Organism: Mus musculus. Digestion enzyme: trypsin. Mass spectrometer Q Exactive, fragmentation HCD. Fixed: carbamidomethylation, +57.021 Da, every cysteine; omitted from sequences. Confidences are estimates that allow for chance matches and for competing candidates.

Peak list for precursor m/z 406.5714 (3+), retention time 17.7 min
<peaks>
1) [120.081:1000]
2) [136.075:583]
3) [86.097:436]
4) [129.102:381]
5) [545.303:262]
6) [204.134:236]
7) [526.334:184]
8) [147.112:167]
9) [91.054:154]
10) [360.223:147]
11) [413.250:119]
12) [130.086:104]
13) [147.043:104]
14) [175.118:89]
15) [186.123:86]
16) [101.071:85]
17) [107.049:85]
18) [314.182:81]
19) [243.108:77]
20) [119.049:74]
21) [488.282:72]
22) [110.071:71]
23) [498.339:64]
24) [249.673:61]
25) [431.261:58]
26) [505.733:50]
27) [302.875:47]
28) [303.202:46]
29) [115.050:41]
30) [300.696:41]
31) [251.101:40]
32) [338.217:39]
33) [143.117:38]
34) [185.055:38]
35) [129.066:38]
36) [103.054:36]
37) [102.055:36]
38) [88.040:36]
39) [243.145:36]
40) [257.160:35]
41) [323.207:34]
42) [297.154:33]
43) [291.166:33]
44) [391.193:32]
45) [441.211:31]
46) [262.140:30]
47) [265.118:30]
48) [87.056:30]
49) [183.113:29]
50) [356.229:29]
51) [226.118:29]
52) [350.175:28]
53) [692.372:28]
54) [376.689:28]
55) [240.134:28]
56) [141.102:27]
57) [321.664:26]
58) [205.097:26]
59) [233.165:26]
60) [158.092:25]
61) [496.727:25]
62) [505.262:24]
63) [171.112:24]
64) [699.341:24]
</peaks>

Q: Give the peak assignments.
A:
- y1, 147.112
- y2, 204.134
- y3, 303.202
- y4, 360.223
- y5, 431.261
- y6, 488.282
- y7, 545.303
- y8, 692.372
- b2, 115.050
- b3, 243.145
- b4, 356.229
- b5, 413.250
- b6, 526.334
- y1-H2O, 129.102
- y1-NH3, 130.086
- y2-H2O, 186.123
- b3-NH3, 226.118
- b4-H2O, 338.217
- a2, 87.056
- a6, 498.339
- int(GA-CO), 101.071
- int(GA), 129.066
- int(IG-CO), 143.117
- int(IG), 171.112
- int(FG), 205.097
- int(GGAG), 243.108
- immonium L/I, 86.097
- immonium F, 120.081

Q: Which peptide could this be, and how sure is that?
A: GGKIGLFGGAGVGK
Posterior probability: 0.99

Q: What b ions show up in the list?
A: b2, b3, b4, b5 and b6.

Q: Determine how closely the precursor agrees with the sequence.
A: That is an error of -0.4 ppm, since the calculated m/z is 406.5715.